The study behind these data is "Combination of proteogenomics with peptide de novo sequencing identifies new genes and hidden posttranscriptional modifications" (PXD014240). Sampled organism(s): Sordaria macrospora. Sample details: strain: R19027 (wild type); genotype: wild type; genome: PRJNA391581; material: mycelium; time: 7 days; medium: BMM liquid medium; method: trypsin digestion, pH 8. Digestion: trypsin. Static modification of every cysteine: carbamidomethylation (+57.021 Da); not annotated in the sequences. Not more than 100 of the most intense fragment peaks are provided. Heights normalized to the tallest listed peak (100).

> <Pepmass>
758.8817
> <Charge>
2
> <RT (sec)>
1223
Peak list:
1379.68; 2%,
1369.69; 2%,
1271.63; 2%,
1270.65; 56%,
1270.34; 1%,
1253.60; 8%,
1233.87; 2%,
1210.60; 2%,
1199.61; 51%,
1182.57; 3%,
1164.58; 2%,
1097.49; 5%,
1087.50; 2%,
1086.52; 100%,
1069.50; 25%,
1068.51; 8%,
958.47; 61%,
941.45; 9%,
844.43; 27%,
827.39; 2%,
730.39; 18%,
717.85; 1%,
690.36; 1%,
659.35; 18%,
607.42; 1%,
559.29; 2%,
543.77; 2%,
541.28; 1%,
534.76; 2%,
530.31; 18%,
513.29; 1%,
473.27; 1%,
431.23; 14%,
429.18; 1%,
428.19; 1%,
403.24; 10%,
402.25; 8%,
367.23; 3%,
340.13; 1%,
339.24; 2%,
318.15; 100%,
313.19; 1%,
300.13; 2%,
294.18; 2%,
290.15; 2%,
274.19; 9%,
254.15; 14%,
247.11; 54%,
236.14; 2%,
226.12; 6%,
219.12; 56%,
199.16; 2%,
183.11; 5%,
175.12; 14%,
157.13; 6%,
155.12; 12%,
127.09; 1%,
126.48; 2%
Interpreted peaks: 175.12 (y1+) | 274.19 (y2+) | 402.25 (y3+) | 530.31 (y4+) | 659.35 (y5+) | 730.39 (y6+) | 844.43 (y7+) | 958.47 (y8+) | 1086.52 (y9+) | 543.77 (y9++) | 1199.61 (y10+) | 1270.65 (y11+) | 247.11 (b2+) | 318.15 (b3+) | 431.23 (b4+) | 559.29 (b5+) | 827.39 (y7-NH3+) | 941.45 (y8-NH3+) | 1068.51 (y9-H2O+) | 1069.50 (y9-NH3+) | 534.76 (y9-H2O++) | 1182.57 (y10-NH3+) | 183.11 (b2-CH4SO+) | 254.15 (b3-CH4SO+) | 300.13 (b3-H2O+) | 541.28 (b5-H2O+) | 219.12 (a2+) | 290.15 (a3+) | 403.24 (a4+) | 313.19 (int. AIQ) | 428.19 (int. QNNA) | 429.18 (int. NNAE)
Sequence: M[+15.9949]VAIQNNAEQQVR
Match probability: 0.99
Next best: none
Mods: oxidation on M1
Elemental formula: C61H105N21O22S
Calculated mass: 1515.7464 Da
Error: +1.6 ppm
Share of listed intensity explained: 90%
Bond coverage: 11 of 12
Protein match: 5-oxoprolinase (SMACR_03136, A0A8S8ZXX1)
Cleavage: one end was not made by the enzyme
Order taken from the database: M1-V2